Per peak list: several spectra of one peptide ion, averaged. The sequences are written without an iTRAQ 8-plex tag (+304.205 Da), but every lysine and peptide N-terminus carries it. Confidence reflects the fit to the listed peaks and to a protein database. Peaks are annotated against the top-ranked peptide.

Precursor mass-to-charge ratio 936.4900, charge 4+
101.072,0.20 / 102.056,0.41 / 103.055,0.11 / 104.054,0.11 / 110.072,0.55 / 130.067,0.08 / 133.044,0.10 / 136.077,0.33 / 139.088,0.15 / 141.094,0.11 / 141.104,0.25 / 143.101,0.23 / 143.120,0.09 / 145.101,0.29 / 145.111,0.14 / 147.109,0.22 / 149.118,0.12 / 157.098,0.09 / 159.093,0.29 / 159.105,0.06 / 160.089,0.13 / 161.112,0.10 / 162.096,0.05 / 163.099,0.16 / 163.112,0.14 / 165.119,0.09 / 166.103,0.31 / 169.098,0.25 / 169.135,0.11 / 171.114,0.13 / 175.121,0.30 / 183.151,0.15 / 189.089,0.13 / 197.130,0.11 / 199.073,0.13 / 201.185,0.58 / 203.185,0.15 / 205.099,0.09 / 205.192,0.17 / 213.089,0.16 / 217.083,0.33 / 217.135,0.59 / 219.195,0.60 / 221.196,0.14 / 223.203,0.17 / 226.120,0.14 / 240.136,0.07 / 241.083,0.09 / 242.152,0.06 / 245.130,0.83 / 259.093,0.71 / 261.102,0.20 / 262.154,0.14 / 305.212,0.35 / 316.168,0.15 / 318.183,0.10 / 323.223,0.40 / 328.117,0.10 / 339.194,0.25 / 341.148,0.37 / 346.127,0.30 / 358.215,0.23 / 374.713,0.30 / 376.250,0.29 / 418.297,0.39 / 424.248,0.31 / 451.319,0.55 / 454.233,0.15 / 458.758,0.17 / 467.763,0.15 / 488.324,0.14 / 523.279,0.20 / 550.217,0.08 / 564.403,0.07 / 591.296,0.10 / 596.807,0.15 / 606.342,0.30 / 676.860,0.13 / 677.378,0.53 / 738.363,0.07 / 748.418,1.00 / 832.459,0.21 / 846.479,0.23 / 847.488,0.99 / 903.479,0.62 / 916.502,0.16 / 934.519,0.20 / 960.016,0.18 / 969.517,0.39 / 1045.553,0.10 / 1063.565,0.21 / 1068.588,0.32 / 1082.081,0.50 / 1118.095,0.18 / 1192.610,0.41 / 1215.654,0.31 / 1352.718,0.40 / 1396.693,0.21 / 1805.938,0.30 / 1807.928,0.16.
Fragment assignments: 175.121 = y1 +R, 262.154 = y2 +S, 488.324 = y4 +LL, 832.459 = y7 +SQE, 969.517 = y8 +H, 1068.588 = y9 +V, 1215.654 = y10 +F, 1352.718 = y11 +H, 676.860 = y11++, 1805.938 = y15, 903.479 = y15++, 960.016 = y16++ +L, 1082.081 = y18++ +PF, 376.250 = b1 +A, 606.342 = b3 +TE, 677.378 = b4 +A, 748.418 = b5 +A, 847.488 = b6 +V, 934.519 = b7 +S, 1063.565 = b8 +E, 1192.610 = b9 +E, 1396.693 = b11 +FG, 358.215 = y3-NH3, 916.502 = b7-H2O, 1045.553 = b8-H2O, 242.152 = AAV internal, 316.168 = APF internal, 318.183 = FGL internal, 328.117 = SEE-H2O internal, 341.148 = PDQ internal, 346.127 = SEE internal, 454.233 = LPDQ internal, 591.296 = PDQIH internal, 738.363 = PDQIHF internal, 101.072 = immonium Q, 102.056 = immonium E, 110.072 = immonium H, 305.212 = cleaved tag
Suggested sequence: ATEAAVSEEFGLAPFLPDQIHFVHSQELLSR (secure, 99%)
PTMs: only the fixed ones | Formula: C163[13C]7H260N43[15N]O51 | Intensity explained: 46% | Source protein: Aspartate--ammonia ligase (asnA, P00963) | Protein positions: 146-176

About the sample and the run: Organism: Escherichia coli. The fragmentation method was HCD.